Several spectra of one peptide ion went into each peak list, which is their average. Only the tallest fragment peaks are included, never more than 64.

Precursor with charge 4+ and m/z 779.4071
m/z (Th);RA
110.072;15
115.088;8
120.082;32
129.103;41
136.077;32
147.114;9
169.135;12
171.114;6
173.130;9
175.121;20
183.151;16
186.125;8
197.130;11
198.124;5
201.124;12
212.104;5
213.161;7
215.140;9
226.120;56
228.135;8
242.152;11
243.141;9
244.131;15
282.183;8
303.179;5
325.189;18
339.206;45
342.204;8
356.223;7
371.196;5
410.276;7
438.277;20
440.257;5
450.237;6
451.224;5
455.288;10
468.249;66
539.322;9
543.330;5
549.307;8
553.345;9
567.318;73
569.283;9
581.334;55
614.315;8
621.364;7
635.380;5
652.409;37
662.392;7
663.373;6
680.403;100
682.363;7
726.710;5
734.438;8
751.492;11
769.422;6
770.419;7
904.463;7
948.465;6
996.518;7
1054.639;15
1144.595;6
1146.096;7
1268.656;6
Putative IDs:
  ADEGKLPLALDSRPPSEALEETLLHEQR (prob. 90%)
Modified residues: none
Residues the ladder does not order: A1-L6, P7-L8, A9-D11, S12-L23, H25-E26
Matched peaks: imm H = 110.072, y1 = 175.121, y2 = 303.179, y4 = 569.283, b6 = 614.315, y5 = 682.363, y17++ = 996.518, y20++ = 1146.096

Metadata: Sample from Escherichia coli. Spectra were acquired by HCD fragmentation.